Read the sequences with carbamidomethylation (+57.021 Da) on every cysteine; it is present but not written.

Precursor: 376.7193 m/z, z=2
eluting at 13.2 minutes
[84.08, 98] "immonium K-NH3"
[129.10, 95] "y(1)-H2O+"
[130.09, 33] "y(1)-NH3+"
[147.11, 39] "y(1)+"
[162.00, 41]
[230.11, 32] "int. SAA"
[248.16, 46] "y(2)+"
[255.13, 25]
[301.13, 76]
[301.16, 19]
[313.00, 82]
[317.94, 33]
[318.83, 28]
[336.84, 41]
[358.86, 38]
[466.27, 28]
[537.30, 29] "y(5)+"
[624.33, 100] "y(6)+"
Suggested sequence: KSAAFTK
Certainty: 0.99
Alternatives: none in contention
Modified residues: none
Monoisotopic mass: 751.4228 Da
Precursor mass error: +1.6 ppm
Explained intensity: 53%
Bond coverage: 4 of 6
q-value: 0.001
Protein match: Myosin-binding protein C, fast-type (Mybpc2, Q5XKE0)
Organism: Mus musculus
Precursor neutral mass: 751.424 Da
Order not fixed by the main ion series: A3-F5

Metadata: Species: Mus musculus. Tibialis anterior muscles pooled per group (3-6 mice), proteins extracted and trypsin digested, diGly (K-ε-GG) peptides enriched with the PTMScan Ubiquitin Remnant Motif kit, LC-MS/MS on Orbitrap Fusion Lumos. Sample conditions: material: tibialis anterior muscle (pooled); extract: diGly (K-ε-GG) ubiquitin remnant peptide enrichment. Protease for the digest: trypsin. Data were collected with HCD fragmentation on Orbitrap Fusion Lumos.